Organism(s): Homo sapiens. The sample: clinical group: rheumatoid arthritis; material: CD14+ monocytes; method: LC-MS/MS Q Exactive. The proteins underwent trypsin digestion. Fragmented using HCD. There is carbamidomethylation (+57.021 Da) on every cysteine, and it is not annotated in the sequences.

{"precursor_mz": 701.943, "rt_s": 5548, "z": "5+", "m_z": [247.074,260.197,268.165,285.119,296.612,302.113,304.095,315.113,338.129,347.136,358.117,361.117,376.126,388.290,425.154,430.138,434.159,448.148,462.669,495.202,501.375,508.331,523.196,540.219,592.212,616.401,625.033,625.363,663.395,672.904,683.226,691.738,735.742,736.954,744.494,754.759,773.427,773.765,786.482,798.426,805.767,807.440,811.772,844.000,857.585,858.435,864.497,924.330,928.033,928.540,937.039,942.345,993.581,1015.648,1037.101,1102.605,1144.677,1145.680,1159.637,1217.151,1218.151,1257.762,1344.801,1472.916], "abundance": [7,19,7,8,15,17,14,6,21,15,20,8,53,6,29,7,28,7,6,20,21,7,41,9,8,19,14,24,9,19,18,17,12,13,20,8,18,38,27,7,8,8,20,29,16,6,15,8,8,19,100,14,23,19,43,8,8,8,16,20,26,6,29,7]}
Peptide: CSQFCTTGMDGGMSIWDVKSLESALKDLKIK
Probability correct: 99%
PTMs: only the fixed ones | Calculated mass: 3504.6761 Da | Share of listed intensity explained: 76% | Bonds covered: 23 of 30 | From protein: Actin-related protein 2/3 complex subunit 1B (ARPC1B, O15143) | Order not shown by the fragments: C1-Q3, T6-G8, S23-A24, I30-K31
Fragment annotation: 247.07 internal-MD, 260.20 y2, 302.11 internal-WD, 304.10 internal-GMD, 358.12 b3-H2O, 361.12 internal-GMDG, 376.13 b3, 388.29 y3, 495.20 a4, 501.38 y4, 508.33 y9 2+, 523.20 b4, 616.40 y5, 625.03 y16 3+, 625.36 y16 3+ M+1, 672.90 y12 2+, 683.23 b5, 691.74 y18 3+, 736.95 y13 2+, 744.49 y6, 773.43 y21 3+, 773.77 y21 3+ M+1, 786.48 y14 2+, 811.77 y22 3+, 844.00 y15 2+, 857.59 y7, 924.33 b8-H2O, 928.03 y16-H2O 2+, 928.54 y16-NH3 2+, 937.04 y16 2+, 942.35 b8, 993.58 y17 2+, 1015.65 y9, 1037.10 y18 2+, 1102.61 y19 2+, 1144.68 y10, 1145.68 y10 M+1, 1159.64 y21 2+, 1217.15 y22 2+, 1257.76 y11, 1344.80 y12, 1472.92 y13